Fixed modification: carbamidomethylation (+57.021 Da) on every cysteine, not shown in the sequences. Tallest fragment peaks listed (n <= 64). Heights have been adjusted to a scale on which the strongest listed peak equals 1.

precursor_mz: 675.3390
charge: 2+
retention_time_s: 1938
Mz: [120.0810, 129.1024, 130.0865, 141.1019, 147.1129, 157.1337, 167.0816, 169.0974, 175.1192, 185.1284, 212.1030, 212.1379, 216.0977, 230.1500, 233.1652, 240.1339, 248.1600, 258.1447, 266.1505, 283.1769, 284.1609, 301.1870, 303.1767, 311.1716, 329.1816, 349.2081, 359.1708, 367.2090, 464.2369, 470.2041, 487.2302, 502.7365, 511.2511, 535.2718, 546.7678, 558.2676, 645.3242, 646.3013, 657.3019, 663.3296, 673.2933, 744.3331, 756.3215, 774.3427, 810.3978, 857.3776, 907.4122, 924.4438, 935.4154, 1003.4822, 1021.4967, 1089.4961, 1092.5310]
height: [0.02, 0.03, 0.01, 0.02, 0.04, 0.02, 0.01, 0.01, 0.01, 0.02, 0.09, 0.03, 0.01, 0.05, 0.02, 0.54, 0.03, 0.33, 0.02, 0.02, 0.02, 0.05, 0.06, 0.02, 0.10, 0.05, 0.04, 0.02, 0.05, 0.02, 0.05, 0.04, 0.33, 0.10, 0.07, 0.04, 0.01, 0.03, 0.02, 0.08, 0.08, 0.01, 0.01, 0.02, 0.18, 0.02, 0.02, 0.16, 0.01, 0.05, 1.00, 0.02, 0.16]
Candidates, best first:
* GSIAPNFQADTTK	99%
Modified residues: none
Calculated mass: 1348.6623 Da
Mass error: +0.9 ppm
Cleavages seen: 10 of 12
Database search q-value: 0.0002
Protein match: Thioredoxin domain-containing protein (SMACR_07435, A0A8S8ZLW2)
Location: 13-25
Species: Sordaria macrospora
Measured neutral mass: 1348.663 Da
Cleavage: one end was not made by the enzyme
Peak identities:
| m/z | ion |
|---|---|
| 120.0810 | immonium F |
| 129.1024 | y1-H2O |
| 130.0865 | y1-NH3 |
| 141.1019 | int(AP-CO) |
| 147.1129 | y1 |
| 157.1337 | int(IA-CO) |
| 169.0974 | int(AP) |
| 185.1284 | int(IA) |
| 212.1030 | int(PN) |
| 230.1500 | a3 |
| 240.1339 | b3-H2O |
| 248.1600 | y2 |
| 258.1447 | b3 |
| 301.1870 | a4 |
| 311.1716 | b4-H2O |
| 329.1816 | b4 |
| 349.2081 | y3 |
| 359.1708 | int(PNF) |
| 464.2369 | y4 |
| 487.2302 | int(PNFQ) |
| 502.7365 | y9-NH3++ |
| 511.2511 | y9++ |
| 535.2718 | y5 |
| 546.7678 | y10++ |
| 558.2676 | int(PNFQA) |
| 645.3242 | y6-H2O |
| 646.3013 | y6-NH3 |
| 663.3296 | y6 |
| 673.2933 | int(PNFQAD) |
| 810.3978 | y7 |
| 907.4122 | y8-NH3 |
| 924.4438 | y8 |
| 1003.4822 | y9-H2O |
| 1021.4967 | y9 |
| 1092.5310 | y10 |

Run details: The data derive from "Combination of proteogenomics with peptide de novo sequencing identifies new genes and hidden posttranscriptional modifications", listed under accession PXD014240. The sample is from Sordaria macrospora. Proteolytic enzyme: trypsin.